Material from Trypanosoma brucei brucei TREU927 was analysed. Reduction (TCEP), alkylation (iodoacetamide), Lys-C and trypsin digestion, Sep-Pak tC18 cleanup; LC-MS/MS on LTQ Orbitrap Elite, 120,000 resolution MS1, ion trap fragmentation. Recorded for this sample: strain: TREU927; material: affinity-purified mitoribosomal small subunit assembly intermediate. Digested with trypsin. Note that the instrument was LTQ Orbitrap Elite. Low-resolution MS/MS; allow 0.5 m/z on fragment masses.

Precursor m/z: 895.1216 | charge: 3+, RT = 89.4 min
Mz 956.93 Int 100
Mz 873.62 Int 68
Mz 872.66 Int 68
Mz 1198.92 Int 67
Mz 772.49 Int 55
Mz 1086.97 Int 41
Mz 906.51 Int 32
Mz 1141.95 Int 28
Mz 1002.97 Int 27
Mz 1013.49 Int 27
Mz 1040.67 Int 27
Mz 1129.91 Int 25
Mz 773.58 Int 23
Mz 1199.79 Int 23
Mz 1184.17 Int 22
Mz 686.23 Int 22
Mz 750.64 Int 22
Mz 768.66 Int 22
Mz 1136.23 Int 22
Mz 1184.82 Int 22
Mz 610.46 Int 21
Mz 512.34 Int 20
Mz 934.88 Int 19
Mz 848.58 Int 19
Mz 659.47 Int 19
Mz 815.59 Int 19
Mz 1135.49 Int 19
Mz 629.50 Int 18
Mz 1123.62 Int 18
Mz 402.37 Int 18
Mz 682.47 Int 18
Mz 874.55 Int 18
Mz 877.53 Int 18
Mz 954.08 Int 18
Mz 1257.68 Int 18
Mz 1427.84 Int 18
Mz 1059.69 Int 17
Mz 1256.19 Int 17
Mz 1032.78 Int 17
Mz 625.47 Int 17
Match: NDPANFITPLTEIQQEGWNIINR
Reliability: 0.99
Modified residues: none
Molecular formula: C119H183N33O38
Monoisotopic mass: 2682.3402 Da
Explained intensity: 59%
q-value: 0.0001
Order not fixed by the main ion series: N1-N5, P9-T11, Q15-E16, N19-I20, I21-R23
Ions assigned:
* 402.37 = y_3
* 512.34 = b_5
* 629.50 = y_5
* 659.47 = b_6
* 686.23 = y_11^2+
* 750.64 = y_12^2+
* 772.49 = b_7
* 773.58 = b_7 iso1
* 815.59 = y_6
* 848.58 = y_14-H2O^2+
* 872.66 = y_7
* 873.62 = b_8
* 874.55 = b_8 iso1
* 956.93 = y_16^2+
* 1013.49 = y_17^2+
* 1086.97 = y_18^2+
* 1129.91 = y_9
* 1141.95 = b_20^2+
* 1184.82 = b_11
* 1257.68 = y_10